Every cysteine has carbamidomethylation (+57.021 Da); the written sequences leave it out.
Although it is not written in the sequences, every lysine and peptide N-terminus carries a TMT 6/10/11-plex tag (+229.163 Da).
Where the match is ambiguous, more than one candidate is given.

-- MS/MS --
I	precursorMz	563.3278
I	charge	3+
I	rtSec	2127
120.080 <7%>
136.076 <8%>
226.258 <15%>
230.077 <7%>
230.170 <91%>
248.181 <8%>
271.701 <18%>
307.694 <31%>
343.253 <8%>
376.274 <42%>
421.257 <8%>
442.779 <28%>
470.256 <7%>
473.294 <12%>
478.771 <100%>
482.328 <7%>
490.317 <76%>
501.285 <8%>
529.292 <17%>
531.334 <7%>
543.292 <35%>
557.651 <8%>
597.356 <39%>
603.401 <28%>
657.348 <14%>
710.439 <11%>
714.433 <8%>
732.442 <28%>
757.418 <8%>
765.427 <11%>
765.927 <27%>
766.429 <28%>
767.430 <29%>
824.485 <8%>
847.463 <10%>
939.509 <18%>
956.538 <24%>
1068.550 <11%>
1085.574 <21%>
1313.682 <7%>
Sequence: IRDLNDEINK [99%]
PTMs: only the fixed ones; Calculated mass: 1686.9670 Da; Mass error: -3.2 ppm; Intensity explained: 75%; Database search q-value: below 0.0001; Species: Homo sapiens; Order taken from the database: R2-D3, L4-N5
Annotated peaks: y1 (376.27), y2 (490.32), y3 (603.40), y4 (732.44), y5 (847.46), b1 (343.25), b3 2+ (307.69), b5 2+ (421.26), b6 (956.54), b6 2+ (478.77), b7 (1085.57), b7 2+ (543.29), y2-NH3 (473.29), y4-H2O (714.43), y7-NH3 2+ (529.29), b2-NH3 (482.33), b3-NH3 (597.36), b4-NH3 (710.44), b5-NH3 (824.49), b6-NH3 (939.51), b6-NH3 2+ (470.26), b7-NH3 (1068.55), p-NH3 3+ (557.65), internal-ND (230.08), tag ion (230.17)

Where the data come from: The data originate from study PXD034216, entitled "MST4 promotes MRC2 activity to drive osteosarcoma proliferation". The sample material stems from Homo sapiens. The enzyme used for digestion was trypsin. Measured on Orbitrap Fusion (HCD).